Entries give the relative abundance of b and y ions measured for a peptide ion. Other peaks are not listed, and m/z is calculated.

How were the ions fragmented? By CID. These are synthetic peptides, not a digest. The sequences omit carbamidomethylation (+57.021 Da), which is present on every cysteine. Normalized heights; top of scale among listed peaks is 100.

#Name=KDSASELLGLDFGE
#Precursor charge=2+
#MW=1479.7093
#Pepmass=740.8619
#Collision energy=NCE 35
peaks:
244.129[1] = b2+
331.161[2] = b3+
352.150[10] = y3+
366.182[2] = b7++
402.198[4] = b4+
422.724[1] = b8++
451.235[2] = b9++
467.177[41] = y4+
489.230[6] = b5+
507.777[3] = b10++
565.290[5] = b11++
580.261[14] = y5+
618.273[23] = b6+
637.283[79] = y6+
667.335[61] = b13++
731.357[76] = b7+
750.367[15] = y7+
844.441[100] = b8+
863.451[18] = y8+
901.463[13] = b9+
992.494[5] = y9+
1014.547[81] = b10+
1079.526[6] = y10+
1129.573[18] = b11+
1150.563[3] = y11+
1237.595[5] = y12+
1276.642[19] = b12+
1333.663[6] = b13+
1352.622[6] = y13+
//

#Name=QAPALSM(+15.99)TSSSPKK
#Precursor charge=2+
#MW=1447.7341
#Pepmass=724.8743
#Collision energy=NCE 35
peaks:
275.208[1] = y2+
297.156[1] = b3+
368.193[1] = b4+
372.261[4] = y3+
441.223[1] = y8++
459.293[2] = y4+
481.277[2] = b5+
541.282[10] = y10++
546.325[2] = y5+
568.309[1] = b6+
576.800[1] = y11++
625.326[100] = y12++
633.357[5] = y6+
651.822[4] = b13++
660.845[10] = y13++
715.344[15] = b7+
734.404[2] = y7+
816.392[1] = b8+
881.440[3] = y8+
903.424[1] = b9+
968.472[14] = y9+
990.456[1] = b10+
1077.488[3] = b11+
1081.556[4] = y10+
1152.593[2] = y11+
1249.646[14] = y12+
1302.636[2] = b13+
1320.683[1] = y13+
//

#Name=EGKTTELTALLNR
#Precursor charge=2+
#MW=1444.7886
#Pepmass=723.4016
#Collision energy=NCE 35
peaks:
289.162[16] = y2+
315.166[7] = b3+
344.211[1] = y6++
380.198[8] = b7++
402.246[37] = y3+
416.214[14] = b4+
430.722[1] = b8++
465.274[1] = y8++
466.240[1] = b9++
515.330[45] = y4+
517.262[10] = b5+
566.322[1] = y10++
579.324[1] = b11++
586.367[56] = y5+
630.370[60] = y11++
646.304[21] = b6+
658.880[65] = y12++
687.415[100] = y6+
759.388[15] = b7+
800.499[93] = y7+
860.436[11] = b8+
929.541[53] = y8+
931.473[13] = b9+
1030.589[75] = y9+
1044.557[16] = b10+
1131.637[88] = y10+
1157.641[9] = b11+
1259.732[1] = y11+
1271.684[6] = b12+
1316.753[1] = y12+
//

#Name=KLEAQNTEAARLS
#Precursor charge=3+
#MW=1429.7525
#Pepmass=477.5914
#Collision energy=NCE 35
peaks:
188.121[1] = y3++
219.134[2] = y2+
242.186[2] = b2+
259.158[9] = y5++
285.666[1] = b5++
323.680[3] = y6++
342.687[3] = b6++
371.229[8] = b3+
374.203[7] = y7++
375.235[8] = y3+
393.211[48] = b7++
431.225[4] = y8++
442.266[12] = b4+
446.272[28] = y4+
457.733[98] = b8++
493.251[16] = b9++
495.254[1] = y9++
517.309[100] = y5+
528.770[6] = b10++
530.773[5] = y10++
570.325[7] = b5+
595.294[1] = y11++
606.820[11] = b11++
646.352[32] = y6+
651.836[2] = y12++
663.362[19] = b12++
684.367[8] = b6+
747.400[2] = y7+
785.415[4] = b7+
861.442[1] = y8+
914.458[4] = b8+
985.495[1] = b9+
1056.532[1] = b10+
//

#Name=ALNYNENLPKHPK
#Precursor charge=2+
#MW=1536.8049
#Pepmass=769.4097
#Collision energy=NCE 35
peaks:
244.166[18] = y2+
299.171[5] = b3+
360.232[1] = y6++
381.224[19] = y3+
417.253[1] = y7++
462.235[5] = b4+
481.775[1] = y8++
509.319[5] = y4+
538.796[2] = y9++
576.278[4] = b5+
579.301[1] = b10++
606.372[100] = y5+
620.328[12] = y10++
677.349[42] = y11++
696.357[6] = b12++
705.320[32] = b6+
719.456[15] = y6+
733.891[7] = y12++
819.363[5] = b7+
833.499[16] = y7+
932.447[35] = b8+
962.542[15] = y8+
1029.500[2] = b9+
1076.585[19] = y9+
1157.595[5] = b10+
1239.648[6] = y10+
1294.654[13] = b11+
1353.691[5] = y11+
//

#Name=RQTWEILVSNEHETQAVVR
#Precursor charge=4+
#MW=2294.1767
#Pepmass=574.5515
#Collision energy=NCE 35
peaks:
175.119[2] = y1+
187.132[2] = y3++
222.650[1] = y4++
274.187[4] = y2+
285.167[2] = b2+
286.651[5] = b4++
286.679[5] = y5++
337.203[1] = y6++
351.172[5] = b5++
373.256[5] = y3+
386.215[3] = b3+
394.867[1] = y10+++
407.714[16] = b6++
423.878[2] = y11+++
444.293[9] = y4+
456.900[16] = y12+++
464.256[48] = b7++
470.254[3] = y8++
494.595[1] = y13+++
498.588[5] = b12+++
513.790[25] = b8++
532.290[17] = y14+++
534.775[6] = y9++
541.602[5] = b13+++
557.306[56] = b9++
575.285[1] = b14+++
575.304[1] = y15+++
591.797[16] = y10++
614.328[3] = b10++
635.313[68] = y11++
637.330[9] = y16+++
641.650[7] = b16+++
671.013[4] = y17+++
673.399[6] = y6+
674.673[4] = b17+++
678.849[3] = b11++
684.847[100] = y12++
701.337[19] = b5+
707.696[4] = b18+++
713.699[3] = y18+++
741.389[49] = y13++
747.378[6] = b12++
797.931[13] = y14++
802.442[2] = y7+
811.900[1] = b13++
814.421[24] = b6+
862.424[4] = b14++
862.452[4] = y15++
926.453[2] = b15++
927.505[9] = b7+
939.501[1] = y8+
955.492[1] = y16++
961.971[1] = b16++
1011.506[1] = b17++
1026.573[1] = b8+
1061.040[1] = b18++
1113.605[1] = b9+
1182.586[1] = y10+
//